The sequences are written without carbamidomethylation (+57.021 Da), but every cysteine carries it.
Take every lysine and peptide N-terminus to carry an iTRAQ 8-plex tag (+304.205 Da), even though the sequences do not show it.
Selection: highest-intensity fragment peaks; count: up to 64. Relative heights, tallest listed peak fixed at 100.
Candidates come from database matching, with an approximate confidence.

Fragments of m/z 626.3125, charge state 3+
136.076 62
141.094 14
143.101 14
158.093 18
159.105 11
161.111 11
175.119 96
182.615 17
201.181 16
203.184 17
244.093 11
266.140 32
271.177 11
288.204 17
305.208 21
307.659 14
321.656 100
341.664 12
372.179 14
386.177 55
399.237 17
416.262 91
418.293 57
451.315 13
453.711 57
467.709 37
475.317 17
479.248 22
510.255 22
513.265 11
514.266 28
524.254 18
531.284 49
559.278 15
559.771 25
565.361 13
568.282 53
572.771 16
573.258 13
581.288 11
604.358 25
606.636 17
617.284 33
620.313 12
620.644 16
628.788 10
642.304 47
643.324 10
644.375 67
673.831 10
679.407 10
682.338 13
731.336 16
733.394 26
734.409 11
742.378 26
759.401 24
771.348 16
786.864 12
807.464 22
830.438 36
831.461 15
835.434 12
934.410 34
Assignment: IGEEYIADLDQLR plus a calcium ion in place of two protons (+37.947 Da), site not determined
Confidence in the match: high, 90%
Alternative assignments: n/a
Peak assignments:
imm. Y: 136.076
y1-NH3: 158.093
y1: 175.119
int(DQ): 244.093
y2-NH3: 271.177
y2: 288.204
y3-NH3: 399.237
y3: 416.262
b1: 418.293
b2: 475.317
y4-NH3: 514.266
y4: 531.284
prec-H2O+++: 620.313
prec-NH3+++: 620.644
b3: 642.304
y5: 644.375
y6-NH3: 742.378
y6: 759.401
b4: 771.348
y7: 830.438
b5: 934.410

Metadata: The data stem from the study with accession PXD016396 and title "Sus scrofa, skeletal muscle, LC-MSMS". The sample under study is from Sus scrofa domesticus. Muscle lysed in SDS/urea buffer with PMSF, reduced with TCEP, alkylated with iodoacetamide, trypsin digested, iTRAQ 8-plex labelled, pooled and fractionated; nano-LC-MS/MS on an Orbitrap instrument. Digest: trypsin. Data were collected with HCD fragmentation on Orbitrap Fusion.